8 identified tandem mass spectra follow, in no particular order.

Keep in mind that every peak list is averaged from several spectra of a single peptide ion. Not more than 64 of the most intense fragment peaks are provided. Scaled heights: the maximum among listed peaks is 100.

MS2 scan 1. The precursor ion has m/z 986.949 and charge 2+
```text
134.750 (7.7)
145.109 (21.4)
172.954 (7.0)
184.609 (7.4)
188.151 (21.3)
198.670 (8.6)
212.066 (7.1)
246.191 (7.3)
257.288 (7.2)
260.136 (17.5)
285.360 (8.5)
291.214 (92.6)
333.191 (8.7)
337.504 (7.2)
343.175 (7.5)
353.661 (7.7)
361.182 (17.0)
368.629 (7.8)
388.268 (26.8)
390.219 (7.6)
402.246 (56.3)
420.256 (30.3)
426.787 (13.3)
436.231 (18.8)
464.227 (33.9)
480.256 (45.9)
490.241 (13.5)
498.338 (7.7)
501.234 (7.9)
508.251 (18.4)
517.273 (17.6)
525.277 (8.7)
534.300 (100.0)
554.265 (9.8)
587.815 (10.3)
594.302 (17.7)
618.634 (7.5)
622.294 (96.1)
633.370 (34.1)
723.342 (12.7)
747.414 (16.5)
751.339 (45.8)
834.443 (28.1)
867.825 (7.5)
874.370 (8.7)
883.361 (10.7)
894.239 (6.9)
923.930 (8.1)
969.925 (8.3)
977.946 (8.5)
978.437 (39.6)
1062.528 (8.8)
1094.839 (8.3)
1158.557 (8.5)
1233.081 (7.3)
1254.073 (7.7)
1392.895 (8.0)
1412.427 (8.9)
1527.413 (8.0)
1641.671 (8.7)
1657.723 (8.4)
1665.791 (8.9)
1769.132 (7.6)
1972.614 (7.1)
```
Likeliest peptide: (itraq4)-DTFNEC(cam)NNSNVNEK(itraq4) 99%
Formula: C74[13C]6H125N23[15N]2O31S | Source protein: DNA-(apurinic or apyrimidinic site) endonuclease (APE1, O97240) | Stretches of unproven order: none
Annotation: 534.300 = y3 | 622.294 = b4 | 291.214 = y1 | 402.246 = y2-H2O | 480.256 = a3 | 751.339 = b5 | 978.437 = p-NH3(2+) | 633.370 = y4 | 420.256 = y2 | 834.443 = y6 | 145.109 = whole tag | 508.251 = b3 | 594.302 = a4 | 517.273 = y3-NH3 | 260.136 = b1 | 361.182 = b2 | 747.414 = y5 | 490.241 = b3-H2O | 723.342 = a5 | 1062.528 = y8 | 333.191 = a2 | 977.946 = p-H2O(2+) | 343.175 = b2-H2O

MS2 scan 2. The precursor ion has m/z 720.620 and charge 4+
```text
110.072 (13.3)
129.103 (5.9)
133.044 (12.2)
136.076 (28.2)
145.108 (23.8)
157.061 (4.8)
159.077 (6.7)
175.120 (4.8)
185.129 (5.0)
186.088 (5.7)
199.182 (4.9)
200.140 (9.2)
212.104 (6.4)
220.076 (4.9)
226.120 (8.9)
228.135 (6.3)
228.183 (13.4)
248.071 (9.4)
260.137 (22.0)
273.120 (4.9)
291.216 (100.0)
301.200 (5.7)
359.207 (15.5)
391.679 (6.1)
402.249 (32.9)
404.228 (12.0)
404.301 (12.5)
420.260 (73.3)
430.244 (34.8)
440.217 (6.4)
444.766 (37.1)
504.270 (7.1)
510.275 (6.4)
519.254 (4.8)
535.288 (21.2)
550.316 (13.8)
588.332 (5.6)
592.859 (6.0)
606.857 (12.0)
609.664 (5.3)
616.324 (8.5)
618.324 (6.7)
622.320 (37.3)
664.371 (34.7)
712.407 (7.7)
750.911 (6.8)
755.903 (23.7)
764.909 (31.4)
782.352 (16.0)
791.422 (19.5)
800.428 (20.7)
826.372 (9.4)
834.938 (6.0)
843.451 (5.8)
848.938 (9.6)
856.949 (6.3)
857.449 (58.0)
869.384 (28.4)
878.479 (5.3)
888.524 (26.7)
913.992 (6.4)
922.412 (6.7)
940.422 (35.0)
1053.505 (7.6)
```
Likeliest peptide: (itraq4)-DVAWK(itraq4)PNLDNSANIIASC(cam)SDEK(itraq4) 99%
Formula: C115[13C]9H199N32[15N]3O41S | Stretches of unproven order: P6-N7, N10-S11
Annotation: 291.216 = y1 | 420.260 = y2 | 857.449 = b13(2+) | 622.320 = y4 | 444.766 = b5(2+) | 940.422 = y7 | 430.244 = b3 | 664.371 = b9(2+) | 402.249 = a3 | 764.909 = b11(2+) | 869.384 = y6 | 888.524 = b5 | 145.108 = whole tag | 755.903 = b11-H2O(2+) | 260.137 = b1 | 535.288 = y3 | 800.428 = b12(2+) | 791.422 = b12-H2O(2+) | 782.352 = y5 | 359.207 = b2 | 550.316 = b7(2+) | 133.044 = immonium C(cam) | 606.857 = b8(2+) | 848.938 = b13-NH3(2+) | 248.071 = internal SC(cam) | 200.140 = internal NL-CO | 616.324 = b4 | 1053.505 = y8 | 922.412 = y7-H2O | 159.077 = internal SA | 212.104 = internal PN | 440.217 = internal PNLD | 913.992 = b14(2+) | 228.135 = internal NL | 391.679 = y5(2+) | 186.088 = internal AN | 588.332 = a4 | 185.129 = internal IA | 273.120 = internal NSA | 220.076 = internal SC(cam)-CO

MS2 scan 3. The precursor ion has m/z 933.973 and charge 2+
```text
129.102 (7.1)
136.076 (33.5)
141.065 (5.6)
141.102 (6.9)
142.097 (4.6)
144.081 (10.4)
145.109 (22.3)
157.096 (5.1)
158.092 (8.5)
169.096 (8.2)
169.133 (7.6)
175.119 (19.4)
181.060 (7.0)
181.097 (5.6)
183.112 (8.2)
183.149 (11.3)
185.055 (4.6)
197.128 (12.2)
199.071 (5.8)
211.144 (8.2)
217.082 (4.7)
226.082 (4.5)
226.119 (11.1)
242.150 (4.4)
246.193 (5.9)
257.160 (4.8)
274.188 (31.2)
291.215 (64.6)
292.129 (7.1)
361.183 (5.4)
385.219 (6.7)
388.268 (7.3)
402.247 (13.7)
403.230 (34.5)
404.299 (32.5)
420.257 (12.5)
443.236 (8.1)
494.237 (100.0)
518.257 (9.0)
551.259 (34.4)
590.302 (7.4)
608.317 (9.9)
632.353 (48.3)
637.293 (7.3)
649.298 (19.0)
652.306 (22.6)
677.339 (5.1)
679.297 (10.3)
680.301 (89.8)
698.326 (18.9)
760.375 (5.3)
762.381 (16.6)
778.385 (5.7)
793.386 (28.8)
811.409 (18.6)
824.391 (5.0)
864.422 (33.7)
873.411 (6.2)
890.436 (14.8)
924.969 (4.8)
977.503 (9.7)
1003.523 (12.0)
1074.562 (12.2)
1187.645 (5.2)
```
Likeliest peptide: (itraq4)-FSDGEIALQIMDEVR 99%
Formula: C78[13C]3H131N20[15N]O27S | Stretches of unproven order: F1-D3
Annotation: 494.237 = b3 | 680.301 = b5 | 403.230 = y3 | 551.259 = b4 | 864.422 = b7 | 274.188 = y2 | 793.386 = b6 | 652.306 = a5 | 145.109 = whole tag | 175.119 = y1 | 649.298 = y5 | 762.381 = y6 | 890.436 = y7 | 1074.562 = y9 | 1003.523 = y8 | 977.503 = b8 | 518.257 = y4 | 158.092 = y1-NH3 | 385.219 = y3-H2O | 873.411 = y7-NH3 | 1187.645 = y10 | 924.969 = p-H2O(2+) | 257.160 = y2-NH3 | 242.150 = internal LQ

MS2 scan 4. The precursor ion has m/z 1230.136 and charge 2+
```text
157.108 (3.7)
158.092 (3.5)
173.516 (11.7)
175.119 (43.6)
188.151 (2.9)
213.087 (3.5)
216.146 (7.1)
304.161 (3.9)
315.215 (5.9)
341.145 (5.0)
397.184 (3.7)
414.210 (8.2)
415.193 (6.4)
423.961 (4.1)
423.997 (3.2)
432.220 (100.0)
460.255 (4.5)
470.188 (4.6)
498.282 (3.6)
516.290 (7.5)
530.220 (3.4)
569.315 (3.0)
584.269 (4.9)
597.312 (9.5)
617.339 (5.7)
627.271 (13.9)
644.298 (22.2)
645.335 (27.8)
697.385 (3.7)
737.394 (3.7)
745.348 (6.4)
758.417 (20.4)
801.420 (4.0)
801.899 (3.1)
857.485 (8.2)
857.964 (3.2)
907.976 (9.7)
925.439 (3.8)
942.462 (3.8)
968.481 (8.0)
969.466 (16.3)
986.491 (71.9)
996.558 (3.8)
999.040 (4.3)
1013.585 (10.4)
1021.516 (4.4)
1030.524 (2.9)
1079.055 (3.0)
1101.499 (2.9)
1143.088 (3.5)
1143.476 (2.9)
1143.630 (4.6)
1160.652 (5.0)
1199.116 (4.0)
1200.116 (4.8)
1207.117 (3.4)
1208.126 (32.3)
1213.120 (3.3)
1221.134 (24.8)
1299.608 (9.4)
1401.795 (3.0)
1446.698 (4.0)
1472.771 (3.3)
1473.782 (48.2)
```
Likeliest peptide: (itraq4)-AVSNEIVRFPTDQLTPDQER 99%
Formula: C103[13C]3H171N30[15N]O36 | Stretches of unproven order: S3-N4, P10-D12, P16-D17
Annotation: 432.220 = y3 | 986.491 = y8 | 1473.782 = b12 | 175.119 = y1 | 645.335 = b5 | 1221.134 = p-H2O(2+) | 644.298 = y5 | 758.417 = b6 | 969.466 = y8-NH3 | 627.271 = y5-NH3 | 1013.585 = b8 | 907.976 = y15(2+) | 1299.608 = y11 | 414.210 = y3-H2O | 857.485 = b7 | 968.481 = y8-H2O | 516.290 = b4 | 216.146 = b1 | 415.193 = y3-NH3 | 745.348 = y6 | 315.215 = b2 | 617.339 = a5 | 1160.652 = b9 | 341.145 = internal PDQ | 470.188 = internal PDQE | 1143.630 = b9-NH3 | 1446.698 = y12 | 801.420 = b13(2+) | 304.161 = y2 | 996.558 = b8-NH3 | 737.394 = b12(2+) | 157.108 = y1-H2O | 498.282 = b4-H2O | 213.087 = internal PD | 1143.088 = b19(2+) | 158.092 = y1-NH3 | 530.220 = y4-NH3 | 857.964 = b14(2+) | 801.899 = y13(2+) | 188.151 = a1

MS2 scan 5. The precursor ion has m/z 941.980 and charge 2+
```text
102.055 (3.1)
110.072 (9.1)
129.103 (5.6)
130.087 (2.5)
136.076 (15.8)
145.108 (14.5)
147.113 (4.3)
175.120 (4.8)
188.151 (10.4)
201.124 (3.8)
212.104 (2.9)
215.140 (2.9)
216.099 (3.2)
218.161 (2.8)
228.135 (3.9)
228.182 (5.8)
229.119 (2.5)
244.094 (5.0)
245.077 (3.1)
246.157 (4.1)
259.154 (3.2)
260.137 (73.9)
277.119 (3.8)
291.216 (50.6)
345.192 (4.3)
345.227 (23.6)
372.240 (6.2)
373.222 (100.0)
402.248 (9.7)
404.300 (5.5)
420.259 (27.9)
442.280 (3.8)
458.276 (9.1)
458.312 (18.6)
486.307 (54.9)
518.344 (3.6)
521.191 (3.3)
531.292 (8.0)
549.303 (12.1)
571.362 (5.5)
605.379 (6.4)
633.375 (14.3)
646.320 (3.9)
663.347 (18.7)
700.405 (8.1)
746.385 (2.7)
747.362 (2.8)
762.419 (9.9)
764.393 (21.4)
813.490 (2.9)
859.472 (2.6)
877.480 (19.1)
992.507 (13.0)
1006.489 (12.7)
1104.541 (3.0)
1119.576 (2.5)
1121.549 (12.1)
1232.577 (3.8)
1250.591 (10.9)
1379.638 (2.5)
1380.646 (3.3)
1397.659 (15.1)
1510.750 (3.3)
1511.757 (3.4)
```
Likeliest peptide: (itraq4)-DIIFEEDLTNEEK(itraq4) 99%
Formula: C77[13C]6H131N17[15N]2O30 | Stretches of unproven order: none
Annotation: 373.222 = b2 | 260.137 = b1 | 486.307 = b3 | 291.216 = y1 | 420.259 = y2 | 345.227 = a2 | 764.393 = y5 | 877.480 = y6 | 663.347 = y4 | 458.312 = a3 | 1397.659 = y10 | 145.108 = whole tag | 633.375 = b4 | 992.507 = y7 | 1006.489 = b7 | 549.303 = y3 | 1121.549 = y8 | 1250.591 = y9 | 762.419 = b5 | 402.248 = y2-H2O | 531.292 = y3-H2O | 605.379 = a4 | 244.094 = internal NE | 646.320 = y4-NH3 | 277.119 = internal FE | 1232.577 = y9-H2O | 201.124 = internal DL-CO | 1511.757 = y11 M+1 | 521.191 = internal FEED | 1510.750 = y11 | 1380.646 = y10-NH3 | 216.099 = internal TN | 102.055 = immonium E | 245.077 = internal ED | 215.140 = internal LT | 747.362 = y5-NH3 | 746.385 = y5-H2O | 859.472 = y6-H2O | 1119.576 = b8 | 1379.638 = y10-H2O | 229.119 = internal DL

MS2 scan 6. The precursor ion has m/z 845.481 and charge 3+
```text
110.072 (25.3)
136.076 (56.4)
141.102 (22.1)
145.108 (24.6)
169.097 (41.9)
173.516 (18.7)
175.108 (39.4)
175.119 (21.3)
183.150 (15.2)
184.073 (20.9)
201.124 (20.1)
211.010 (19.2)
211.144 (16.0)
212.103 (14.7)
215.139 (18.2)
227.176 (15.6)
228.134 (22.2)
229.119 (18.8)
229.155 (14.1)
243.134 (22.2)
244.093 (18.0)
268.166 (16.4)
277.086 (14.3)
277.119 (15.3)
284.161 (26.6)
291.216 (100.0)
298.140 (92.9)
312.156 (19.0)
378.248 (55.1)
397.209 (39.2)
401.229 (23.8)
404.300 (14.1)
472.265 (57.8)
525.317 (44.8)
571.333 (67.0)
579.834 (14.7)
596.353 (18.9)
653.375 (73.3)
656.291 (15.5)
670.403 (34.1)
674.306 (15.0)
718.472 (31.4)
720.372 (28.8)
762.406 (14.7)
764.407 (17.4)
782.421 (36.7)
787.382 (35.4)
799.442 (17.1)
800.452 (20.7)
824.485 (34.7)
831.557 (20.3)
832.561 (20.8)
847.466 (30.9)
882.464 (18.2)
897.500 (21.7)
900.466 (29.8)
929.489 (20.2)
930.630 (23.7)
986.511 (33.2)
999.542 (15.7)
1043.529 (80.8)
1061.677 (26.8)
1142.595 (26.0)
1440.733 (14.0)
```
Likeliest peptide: (itraq4)-ANAAVVEM(ox)ELATLMVIGTLRK(itraq4) 90%; alternatively (itraq4)-ANAAVVEMELATLM(ox)VIGTLRK(itraq4) 10%
Formula: C105[13C]6H196N28[15N]2O32S2 | Source protein: Purine nucleoside phosphorylase (PNP, Q8I3X4) | Stretches of unproven order: A1-A3, M8-L13, G17-R20
Annotation (best match): 291.216 = y1 | 653.375 = b6-NH3 | 571.333 = b5 | 472.265 = b4 | 782.421 = b7-NH3 | 670.403 = b6 | 718.472 = y5 | 1061.677 = y8 | 145.108 = whole tag | 401.229 = b3 | 930.630 = y7 | 832.561 = y6 M+1 | 831.557 = y6 | 799.442 = b7

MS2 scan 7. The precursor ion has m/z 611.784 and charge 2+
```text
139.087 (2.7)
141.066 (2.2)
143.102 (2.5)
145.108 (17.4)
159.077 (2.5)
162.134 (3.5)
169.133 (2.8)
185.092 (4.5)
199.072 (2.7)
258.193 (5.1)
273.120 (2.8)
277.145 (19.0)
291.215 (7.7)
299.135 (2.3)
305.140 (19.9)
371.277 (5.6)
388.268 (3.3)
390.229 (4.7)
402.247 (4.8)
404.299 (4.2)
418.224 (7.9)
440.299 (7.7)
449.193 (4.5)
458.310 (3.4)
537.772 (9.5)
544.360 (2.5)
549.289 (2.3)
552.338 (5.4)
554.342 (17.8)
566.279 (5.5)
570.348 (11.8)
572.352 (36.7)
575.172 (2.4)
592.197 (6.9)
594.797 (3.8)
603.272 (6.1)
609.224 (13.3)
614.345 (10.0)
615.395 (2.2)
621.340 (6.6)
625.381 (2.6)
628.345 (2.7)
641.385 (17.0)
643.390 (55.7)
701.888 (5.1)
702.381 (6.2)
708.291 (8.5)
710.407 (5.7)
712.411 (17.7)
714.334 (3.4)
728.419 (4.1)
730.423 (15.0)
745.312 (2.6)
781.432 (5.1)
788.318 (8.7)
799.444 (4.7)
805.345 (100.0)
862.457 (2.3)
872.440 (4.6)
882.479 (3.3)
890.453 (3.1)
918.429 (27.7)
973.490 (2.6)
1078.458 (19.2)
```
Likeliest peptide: (itraq4)-C(cam)LPVC(cam)C(cam)NR 99%
Formula: C45[13C]3H83N16[15N]O14S3 | Stretches of unproven order: C6-R8
Annotation: 805.345 = y6 | 918.429 = y7 | 305.140 = b1 | 277.145 = a1 | 145.108 = whole tag | 609.224 = y4 | 614.345 = b4 | 788.318 = y6-NH3 | 708.291 = y5 | 418.224 = b2 | 592.197 = y4-NH3 | 603.272 = p-NH3(2+) | 390.229 = a2 | 449.193 = y3

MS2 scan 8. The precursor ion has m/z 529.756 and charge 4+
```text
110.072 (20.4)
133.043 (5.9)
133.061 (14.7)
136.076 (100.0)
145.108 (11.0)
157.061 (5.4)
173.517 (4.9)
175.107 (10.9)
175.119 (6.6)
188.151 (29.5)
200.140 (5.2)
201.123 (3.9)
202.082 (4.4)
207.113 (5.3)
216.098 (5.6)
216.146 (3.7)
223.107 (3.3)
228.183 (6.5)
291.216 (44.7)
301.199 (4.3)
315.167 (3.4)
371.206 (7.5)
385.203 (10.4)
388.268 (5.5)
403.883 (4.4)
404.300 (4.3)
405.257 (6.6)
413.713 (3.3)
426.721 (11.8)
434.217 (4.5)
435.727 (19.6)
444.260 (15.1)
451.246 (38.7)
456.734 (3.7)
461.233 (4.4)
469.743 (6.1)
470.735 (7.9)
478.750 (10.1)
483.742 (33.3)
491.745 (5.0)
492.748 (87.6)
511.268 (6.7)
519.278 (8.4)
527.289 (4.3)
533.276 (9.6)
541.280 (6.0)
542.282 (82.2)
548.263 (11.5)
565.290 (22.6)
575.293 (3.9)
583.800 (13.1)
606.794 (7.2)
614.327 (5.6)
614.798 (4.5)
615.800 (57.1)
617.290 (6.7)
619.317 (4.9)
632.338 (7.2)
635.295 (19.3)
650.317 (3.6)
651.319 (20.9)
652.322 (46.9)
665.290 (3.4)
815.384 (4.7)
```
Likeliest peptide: (itraq4)-ALDTSHTNVM(ox)AYSNC(cam)K(itraq4) 99%
Formula: C82[13C]6H142N24[15N]2O30S2 | Stretches of unproven order: L2-D3, T4-S5
Annotation: 136.076 = immonium Y | 492.748 = b8(2+) | 542.282 = b9(2+) | 615.800 = b10(2+) | 652.322 = y4 | 291.216 = y1 | 451.246 = y2 | 483.742 = b8-H2O(2+) | 188.151 = a1 | 565.290 = y3 | 651.319 = b11(2+) | 110.072 = immonium H | 435.727 = b7(2+) | 635.295 = y4-NH3 | 444.260 = b3 | 426.721 = b7-H2O(2+) | 548.263 = y3-NH3 | 145.108 = whole tag | 385.203 = b6(2+) | 533.276 = b9-H2O(2+) | 606.794 = b10-H2O(2+) | 632.338 = b5 | 133.043 = immonium C(cam) | 614.327 = b5-H2O | 216.098 = internal TN | 815.384 = y5 | 434.217 = y2-NH3 | 202.082 = internal SN | 216.146 = b1 | 315.167 = internal TNV

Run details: Sampled organism(s): Plasmodium falciparum. The fragmentation method was HCD.